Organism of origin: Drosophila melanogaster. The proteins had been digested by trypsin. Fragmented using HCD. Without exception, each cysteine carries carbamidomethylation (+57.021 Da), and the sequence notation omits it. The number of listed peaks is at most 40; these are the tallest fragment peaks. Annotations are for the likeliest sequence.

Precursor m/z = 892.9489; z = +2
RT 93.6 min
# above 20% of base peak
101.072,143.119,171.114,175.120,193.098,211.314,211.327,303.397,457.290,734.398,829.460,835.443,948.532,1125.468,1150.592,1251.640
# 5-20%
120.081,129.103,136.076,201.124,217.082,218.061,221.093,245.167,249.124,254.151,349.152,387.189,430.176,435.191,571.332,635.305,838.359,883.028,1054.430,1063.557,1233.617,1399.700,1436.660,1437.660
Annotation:
y1 175.120
y4 457.290
y5 571.332
y6 734.398
y7 835.443
y8 948.532
y9 1063.557
y10 1150.592
y11 1251.640
b2 171.114
b4 387.189
b6 635.305
y11-H2O 1233.617
b3-H2O 254.151
a2 143.119
int. VT 201.124
int. TD 217.082
int. FT 249.124
immonium F 120.081
immonium Y 136.076
ID: AVTDFTSDITYNPGKR (very strong)
Theoretical neutral mass: 1783.8741 Da
Precursor error: +5.1 ppm
Share of listed intensity explained: 47%
Bonds covered: 11 of 15
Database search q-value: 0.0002
Species: Drosophila melanogaster
Precursor neutral mass: 1783.883 Da
Residues whose order the peaks leave open: A1-V2, T3-D4, P13-K15